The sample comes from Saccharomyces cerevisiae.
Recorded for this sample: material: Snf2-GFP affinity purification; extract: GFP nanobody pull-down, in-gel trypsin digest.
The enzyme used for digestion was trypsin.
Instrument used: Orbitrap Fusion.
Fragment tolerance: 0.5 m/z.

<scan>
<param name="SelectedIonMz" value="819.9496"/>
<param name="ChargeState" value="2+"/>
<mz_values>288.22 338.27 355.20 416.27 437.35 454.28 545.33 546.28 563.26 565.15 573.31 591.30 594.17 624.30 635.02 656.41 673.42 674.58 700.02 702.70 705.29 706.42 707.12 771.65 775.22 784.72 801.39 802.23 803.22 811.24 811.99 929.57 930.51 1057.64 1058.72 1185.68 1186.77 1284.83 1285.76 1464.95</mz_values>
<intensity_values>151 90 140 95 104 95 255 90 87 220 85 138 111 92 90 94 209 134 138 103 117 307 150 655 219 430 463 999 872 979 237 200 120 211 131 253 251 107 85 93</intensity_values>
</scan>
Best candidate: QLLVQQQQQQ(deam)QLR [0.80]; or QLLVQQQQQQQ(deam)LR [0.15]
Protein: SWI/SNF chromatin-remodeling complex subunit SNF5 (SNF5, P18480)
Protein positions: 188-200
Organism: Saccharomyces cerevisiae
Assigned peaks (first sequence): 288.22 is y2, 338.27 is b3-NH3, 355.20 is b3, 416.27 is y3, 437.35 is b4-NH3, 454.28 is b4, 545.33 is y4, 546.28 is y4+i, 656.41 is y5-NH3, 673.42 is y5, 801.39 is y6, 811.24 is parent-H2O²⁺, 929.57 is y7, 930.51 is y7+i, 1057.64 is y8, 1058.72 is y8+i, 1185.68 is y9, 1284.83 is y10, 1285.76 is y10+i, 1464.95 is b12